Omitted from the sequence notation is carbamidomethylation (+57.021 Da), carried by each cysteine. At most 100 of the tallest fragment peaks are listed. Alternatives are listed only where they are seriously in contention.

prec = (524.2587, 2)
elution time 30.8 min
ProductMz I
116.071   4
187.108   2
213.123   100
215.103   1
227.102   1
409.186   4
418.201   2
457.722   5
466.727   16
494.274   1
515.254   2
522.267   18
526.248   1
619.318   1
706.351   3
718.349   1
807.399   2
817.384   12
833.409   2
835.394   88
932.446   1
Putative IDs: {"DVGHLPSEPP": 0.99}
Mods: none
Elemental formula: C46H70N12O16
Monoisotopic mass: 1046.5033 Da
Mass error: -0.4 ppm
Bond coverage: 7 of 9
Neutral mass: 1046.503 Da
Stretches of unproven order: D1-V2, G3-H4
Ion assignments: 116.071: y1 +P, 213.123: y2 +P, 526.248: y5 +PSE, 833.409: y8 +GHL, 215.103: b2 +DV, 409.186: b4 +GH, 522.267: b5 +L, 619.318: b6 +P, 706.351: b7 +S, 835.394: b8 +E, 418.201: b8^2+, 932.446: b9 +P, 466.727: b9^2+, 817.384: b8-H2O, 457.722: b9-H2O^2+, 187.108: a2, 494.274: a5, 807.399: a8, 515.254: prec-H2O^2+, 227.102: internal EP

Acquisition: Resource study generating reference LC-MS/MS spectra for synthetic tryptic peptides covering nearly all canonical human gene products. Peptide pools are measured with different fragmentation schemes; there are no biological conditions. Fragmentation used: HCD. The peptides are synthetic standards.